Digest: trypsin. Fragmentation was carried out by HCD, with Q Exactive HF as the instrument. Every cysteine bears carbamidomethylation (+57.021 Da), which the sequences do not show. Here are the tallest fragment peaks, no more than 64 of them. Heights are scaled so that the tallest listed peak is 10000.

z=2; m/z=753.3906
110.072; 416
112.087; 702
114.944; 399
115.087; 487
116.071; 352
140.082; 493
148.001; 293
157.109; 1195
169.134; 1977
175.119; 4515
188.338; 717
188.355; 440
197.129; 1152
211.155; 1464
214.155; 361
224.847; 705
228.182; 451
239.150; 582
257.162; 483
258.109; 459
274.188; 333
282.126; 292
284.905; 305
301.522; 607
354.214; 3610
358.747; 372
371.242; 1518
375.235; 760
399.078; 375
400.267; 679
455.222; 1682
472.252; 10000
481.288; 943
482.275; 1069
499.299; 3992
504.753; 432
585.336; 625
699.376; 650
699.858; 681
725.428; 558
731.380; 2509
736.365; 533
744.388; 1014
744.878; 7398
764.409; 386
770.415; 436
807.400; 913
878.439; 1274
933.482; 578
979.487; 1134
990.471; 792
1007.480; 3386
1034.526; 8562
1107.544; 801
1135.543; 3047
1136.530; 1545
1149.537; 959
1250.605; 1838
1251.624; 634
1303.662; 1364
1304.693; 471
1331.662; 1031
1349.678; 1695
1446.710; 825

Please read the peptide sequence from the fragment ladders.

The 2+ precursor ion, m/z 753.3906, has neutral mass 1504.767 Da.

y fragments, read from the C-terminus, starting with one water and one proton (19.018):
y1 175.119: +156.101 = R
y2 274.188: +99.069 = V
y3 371.242: +97.054 = P
y4 499.299: +128.057 = Q
y6 699.376: +200.077 = a gap that fits A + E (order open)
y7 770.415: +71.039 = A
y8 933.482: +163.067 = Y
y9 1034.526: +101.044 = T
y11 1250.605: +216.079 = a gap that fits D + T, or E + S (order open)
y12 1349.678: +99.073 = V
The gap from the last y ion to the whole peptide (MH+) is 156.10, which corresponds to R

Start at 1.007 (a proton) and follow the b series from the N-terminus:
b? 472.252: +471.245 = an unassigned stretch
b? 736.365: +264.113 = a gap that fits T + Y (order open)
b? 807.400: +71.035 = A
b? 878.439: +71.039 = A
b? 1007.480: +129.041 = E
b? 1135.543: +128.063 = Q
b? 1331.662: +196.119 = a gap that fits P + V (order open)
Gap between the last b ion and the whole peptide (MH+, less water): 156.10 = R

Reading, N- to C-terminus: RV[gap 216.079]TYAAEQPVR (unresolved stretches are given as masses).

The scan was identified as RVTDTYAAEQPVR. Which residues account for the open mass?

- TD: calculated 216.075, observed 216.079
Whole peptide: calculated 1504.763 Da, measured 1504.767.

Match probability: 0.99
Explained peaks: {"112.087": "immonium R-NH3", "157.109": "y1-H2O", "169.134": "internal PV-CO", "175.119": "y1", "197.129": "internal PV", "228.182": "a2", "239.150": "b2-NH3", "257.162": "y2-NH3", "258.109": "internal EQ", "274.188": "y2", "354.214": "y3-NH3", "371.242": "y3", "455.222": "b4-NH3", "472.252": "b4", "481.288": "y4-H2O", "482.275": "y4-NH3", "499.299": "y4", "699.376": "y6", "736.365": "b6", "744.388": "precursor-H2O++", "744.878": "precursor-NH3++", "770.415": "y7", "807.400": "b7", "878.439": "b8", "933.482": "y8", "979.487": "a9", "1007.480": "b9", "1034.526": "y9", "1107.544": "a10", "1135.543": "b10", "1250.605": "y11", "1303.662": "a12", "1331.662": "b12", "1349.678": "y12"}